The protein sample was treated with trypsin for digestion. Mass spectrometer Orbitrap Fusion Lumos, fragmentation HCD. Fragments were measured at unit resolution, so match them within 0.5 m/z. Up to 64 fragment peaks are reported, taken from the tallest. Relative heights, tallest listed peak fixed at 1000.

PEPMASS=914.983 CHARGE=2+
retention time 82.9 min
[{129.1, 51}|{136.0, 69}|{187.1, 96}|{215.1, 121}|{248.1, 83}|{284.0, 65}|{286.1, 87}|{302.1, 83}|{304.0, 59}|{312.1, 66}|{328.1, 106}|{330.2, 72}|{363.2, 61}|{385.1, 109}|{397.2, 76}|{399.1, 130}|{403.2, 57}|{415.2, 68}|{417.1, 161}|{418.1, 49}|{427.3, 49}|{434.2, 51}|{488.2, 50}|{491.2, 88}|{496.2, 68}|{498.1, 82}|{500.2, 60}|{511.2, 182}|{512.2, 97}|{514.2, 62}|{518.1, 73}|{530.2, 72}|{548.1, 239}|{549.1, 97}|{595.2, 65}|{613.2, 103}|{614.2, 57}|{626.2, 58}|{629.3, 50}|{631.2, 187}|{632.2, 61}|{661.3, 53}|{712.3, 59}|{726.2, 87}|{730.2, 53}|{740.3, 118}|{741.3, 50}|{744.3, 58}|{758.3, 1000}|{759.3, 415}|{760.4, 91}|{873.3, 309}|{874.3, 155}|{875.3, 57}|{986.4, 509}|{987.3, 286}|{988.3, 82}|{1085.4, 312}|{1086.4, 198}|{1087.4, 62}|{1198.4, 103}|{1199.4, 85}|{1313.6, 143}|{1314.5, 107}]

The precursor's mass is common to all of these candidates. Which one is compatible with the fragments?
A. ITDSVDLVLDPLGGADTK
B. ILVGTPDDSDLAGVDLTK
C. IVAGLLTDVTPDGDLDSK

A, namely ITDSVDLVLDPLGGADTK. Matched b and y ions by option: 17 for A, 2 for B and 2 for C.

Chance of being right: 0.99
Assignments: y8 at 758.3, y10 at 986.4, y8 iso1 at 759.3, y11 at 1085.4, y9 at 873.3, y10 iso1 at 987.3, y6 at 548.1, y11 iso1 at 1086.4, b6 at 631.2, b4 at 417.1, y9 iso1 at 874.3, y13 at 1313.6, b4-H2O at 399.1, b2 at 215.1, y8-H2O at 740.3, y13 iso1 at 1314.5, y12 at 1198.4, b6-H2O at 613.2, y6 iso1 at 549.1, a2 at 187.1, y5 at 491.2, b7-H2O at 726.2, y12 iso1 at 1199.4, a3 at 302.1, y2 at 248.1, b5-H2O at 498.1, b3 at 330.2, y6-H2O at 530.2, b3-H2O at 312.1, b6 iso1 at 632.2, y3 at 363.2, b7 at 744.3, y7 at 661.3, y4 at 434.2, y1-H2O at 129.1, a5 at 488.2, b4 iso1 at 418.1